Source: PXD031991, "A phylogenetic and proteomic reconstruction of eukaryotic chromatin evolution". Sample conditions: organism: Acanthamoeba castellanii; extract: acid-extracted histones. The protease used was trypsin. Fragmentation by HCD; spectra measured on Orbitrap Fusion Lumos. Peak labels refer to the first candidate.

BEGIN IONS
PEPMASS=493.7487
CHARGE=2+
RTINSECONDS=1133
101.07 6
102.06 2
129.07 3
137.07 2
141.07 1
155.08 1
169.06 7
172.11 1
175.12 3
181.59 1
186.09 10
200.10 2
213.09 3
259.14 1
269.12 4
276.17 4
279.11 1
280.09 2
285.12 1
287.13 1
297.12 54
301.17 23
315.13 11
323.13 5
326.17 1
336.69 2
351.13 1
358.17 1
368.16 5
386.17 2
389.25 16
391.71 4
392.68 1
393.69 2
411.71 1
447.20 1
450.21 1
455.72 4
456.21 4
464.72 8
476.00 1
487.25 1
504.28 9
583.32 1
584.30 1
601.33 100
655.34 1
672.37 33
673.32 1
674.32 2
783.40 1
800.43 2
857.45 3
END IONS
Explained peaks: 101.07 imm(Q), 102.06 a1, 169.06 b2-H2O, 172.11 QA-CO internal, 175.12 y1, 186.09 GQ internal, 200.10 QA internal, 213.09 PD internal, 259.14 y2-NH3, 276.17 y2, 287.13 a3, 297.12 b3-H2O, 301.17 y5^2, 315.13 b3, 326.17 PDL internal, 336.69 y6^2, 368.16 b4-H2O, 386.17 b4, 389.25 y3, 391.71 y7-H2O^2, 487.25 y4-NH3, 504.28 y4, 583.32 y5-H2O, 584.30 y5-NH3, 601.33 y5, 655.34 y6-NH3, 672.37 y6, 783.40 y7-NH3, 800.43 y7, 857.45 y8
Likeliest peptide: EGQAPDLTR (high)
Modified residues: none; Theoretical neutral mass: 985.4829 Da; Precursor error: -0.0 ppm; Explained intensity: 86%; Neutral mass: 985.483 Da; Order taken from the database: none